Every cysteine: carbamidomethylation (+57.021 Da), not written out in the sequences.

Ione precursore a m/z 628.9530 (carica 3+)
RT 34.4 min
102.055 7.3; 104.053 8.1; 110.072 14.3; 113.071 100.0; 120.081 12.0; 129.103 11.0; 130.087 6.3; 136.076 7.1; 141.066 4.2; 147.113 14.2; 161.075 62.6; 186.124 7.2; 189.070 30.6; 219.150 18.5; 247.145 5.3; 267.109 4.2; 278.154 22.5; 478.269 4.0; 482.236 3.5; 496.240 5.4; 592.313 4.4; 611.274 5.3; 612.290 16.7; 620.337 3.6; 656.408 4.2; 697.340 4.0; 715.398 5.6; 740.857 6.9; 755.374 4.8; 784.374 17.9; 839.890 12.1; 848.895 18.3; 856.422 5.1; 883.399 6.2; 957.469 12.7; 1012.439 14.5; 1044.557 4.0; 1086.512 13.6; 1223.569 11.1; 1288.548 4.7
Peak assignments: 147.113 -> y1 +K; 278.154 -> y2 +M; 478.269 -> y4 +SI; 592.313 -> y5 +N; 755.374 -> y6 +Y; 856.422 -> y7 +T; 957.469 -> y8 +T; 1086.512 -> y9 +E; 1223.569 -> y10 +H; 612.290 -> y10++; 697.340 -> y12++ +GL; 740.857 -> y13++ +S; 784.374 -> y14++ +S; 848.895 -> y15++ +E; 189.070 -> b2 +GM; 129.103 -> y1-H2O; 130.087 -> y1-NH3; 839.890 -> y15-H2O++; 161.075 -> a2; 267.109 -> int(HE); 102.055 -> E immonium; 104.053 -> M immonium; 110.072 -> H immonium; 136.076 -> Y immonium
Proposed peptide: GMESSGLHETTYNSIMK
How sure: confident, 99%
Monoisotopic mass: 1883.8393 Da | Cleavages seen: 13 of 16 | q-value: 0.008 | Measured neutral mass: 1883.837 Da

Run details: The digestion used trypsin. Instrument for these spectra: Q Exactive HF.